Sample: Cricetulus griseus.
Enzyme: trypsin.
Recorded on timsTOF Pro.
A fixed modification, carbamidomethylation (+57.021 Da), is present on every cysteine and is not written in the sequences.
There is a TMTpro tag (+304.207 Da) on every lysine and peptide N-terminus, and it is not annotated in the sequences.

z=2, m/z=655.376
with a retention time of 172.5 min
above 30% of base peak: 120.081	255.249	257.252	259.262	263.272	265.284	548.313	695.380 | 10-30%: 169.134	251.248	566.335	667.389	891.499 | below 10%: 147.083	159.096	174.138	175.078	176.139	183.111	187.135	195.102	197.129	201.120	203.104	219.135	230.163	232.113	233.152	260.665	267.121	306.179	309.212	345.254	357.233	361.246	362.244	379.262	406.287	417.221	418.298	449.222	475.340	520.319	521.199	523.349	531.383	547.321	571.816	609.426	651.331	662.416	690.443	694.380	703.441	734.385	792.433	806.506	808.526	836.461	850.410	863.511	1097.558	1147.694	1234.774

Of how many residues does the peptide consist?
9 residues in total.

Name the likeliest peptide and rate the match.
GWFPVISSL
P(correct): 95%
Other contenders: n/a

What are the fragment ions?
y2	219.14
b2	548.31
b3	695.38
b4	792.43
b5	891.50
y2-H2O	201.12
a2	520.32
a3	667.39
a5	863.51
imm. F	120.08

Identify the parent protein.
Peroxisomal membrane protein PMP34 (Slc25a17, G3IGY2), residues 67 to 75.

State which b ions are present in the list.
b2, b3, b4 and b5.

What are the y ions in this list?
y2.